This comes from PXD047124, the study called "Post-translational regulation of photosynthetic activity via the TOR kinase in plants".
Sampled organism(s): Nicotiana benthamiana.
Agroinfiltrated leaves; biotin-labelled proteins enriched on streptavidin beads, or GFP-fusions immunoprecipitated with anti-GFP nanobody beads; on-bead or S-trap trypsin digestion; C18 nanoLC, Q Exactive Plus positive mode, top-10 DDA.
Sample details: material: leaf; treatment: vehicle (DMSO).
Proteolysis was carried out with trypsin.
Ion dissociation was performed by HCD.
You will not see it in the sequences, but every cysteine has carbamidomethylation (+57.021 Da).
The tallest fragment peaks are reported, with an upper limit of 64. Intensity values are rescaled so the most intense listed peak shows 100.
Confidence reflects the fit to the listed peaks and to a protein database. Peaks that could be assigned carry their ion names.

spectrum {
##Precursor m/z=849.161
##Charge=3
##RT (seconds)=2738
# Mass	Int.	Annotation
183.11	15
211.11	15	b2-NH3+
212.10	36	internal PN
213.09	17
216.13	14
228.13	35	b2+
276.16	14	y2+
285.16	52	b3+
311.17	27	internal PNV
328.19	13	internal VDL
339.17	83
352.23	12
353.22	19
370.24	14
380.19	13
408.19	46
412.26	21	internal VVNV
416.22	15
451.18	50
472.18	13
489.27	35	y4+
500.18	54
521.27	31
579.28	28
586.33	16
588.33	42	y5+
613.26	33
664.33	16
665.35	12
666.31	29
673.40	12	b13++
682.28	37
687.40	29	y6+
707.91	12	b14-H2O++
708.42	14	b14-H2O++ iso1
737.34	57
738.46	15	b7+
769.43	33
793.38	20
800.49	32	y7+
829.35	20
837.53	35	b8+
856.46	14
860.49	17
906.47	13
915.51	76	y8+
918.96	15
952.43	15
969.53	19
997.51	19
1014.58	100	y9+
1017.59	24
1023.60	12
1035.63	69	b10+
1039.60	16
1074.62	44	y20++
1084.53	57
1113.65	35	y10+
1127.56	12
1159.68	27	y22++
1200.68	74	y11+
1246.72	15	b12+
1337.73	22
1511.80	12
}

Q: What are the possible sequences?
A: LNGIALRVPTPNVSVVDLVVNVEK (confidence 0.99)